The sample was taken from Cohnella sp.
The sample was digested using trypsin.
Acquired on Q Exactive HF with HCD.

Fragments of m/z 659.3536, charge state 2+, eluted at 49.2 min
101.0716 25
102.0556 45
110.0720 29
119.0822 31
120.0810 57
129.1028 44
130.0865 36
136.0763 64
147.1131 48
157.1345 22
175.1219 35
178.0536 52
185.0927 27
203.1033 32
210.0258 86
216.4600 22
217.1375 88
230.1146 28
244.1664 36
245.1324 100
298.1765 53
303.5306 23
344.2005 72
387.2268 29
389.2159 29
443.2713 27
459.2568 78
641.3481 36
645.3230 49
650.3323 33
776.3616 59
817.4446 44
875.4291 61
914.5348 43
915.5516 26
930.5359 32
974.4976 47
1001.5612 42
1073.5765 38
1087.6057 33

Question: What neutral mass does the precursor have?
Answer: 1316.693 Da, from (m/z − 1.00728) × 2.

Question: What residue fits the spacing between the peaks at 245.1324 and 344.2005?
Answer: The gap equals 99.0681 and corresponds to valine (V), which has a residue mass of 99.0684.

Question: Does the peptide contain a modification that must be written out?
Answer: Nope.

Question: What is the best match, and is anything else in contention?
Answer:
- MIVVVMGEPNTK (firm)

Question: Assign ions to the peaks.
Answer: [(245.1324, "b2"), (217.1375, "a2"), (459.2568, "y4"), (344.2005, "b3"), (875.4291, "y8"), (776.3616, "y7"), (645.3230, "y6"), (147.1131, "y1"), (974.4976, "y9"), (102.0556, "immonium E"), (129.1028, "y1-H2O"), (1073.5765, "y10"), (130.0865, "y1-NH3"), (443.2713, "b4")]
Apparently also in the isolation window: TTIAIDTIVNQK (2+), giving b2 203.1033, b4 387.2268, y3 389.2159, y7 817.4446, y9 1001.5612